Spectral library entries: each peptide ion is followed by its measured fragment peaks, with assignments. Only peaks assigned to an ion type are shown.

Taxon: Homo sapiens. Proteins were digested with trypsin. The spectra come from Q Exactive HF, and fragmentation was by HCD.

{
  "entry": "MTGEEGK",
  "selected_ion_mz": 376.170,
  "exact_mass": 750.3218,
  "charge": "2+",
  "productMz": [129.103, 130.087, 141.066, 147.113, 159.077, 186.124, 187.072, 204.135, 205.101, 259.093, 262.122, 288.120, 315.167, 333.178, 444.210, 462.220, 519.242, 602.281, 620.289],
  "int": [100, 36, 8, 62, 17, 17, 17, 67, 24, 8, 8, 13, 46, 27, 10, 8, 60, 8, 74],
  "annotation": ["y1-H2O+", "y1-NH3+", "int(TG-H2O)", "y1+", "int(TG)", "y2-H2O+", "int(GE)", "y2+", "a2+", "int(EE)", "a3+", "int(TGE)", "y3-H2O+", "y3+", "y4-H2O+", "y4+", "y5+", "y6-H2O+", "y6+"]
}
Est. probability: 99%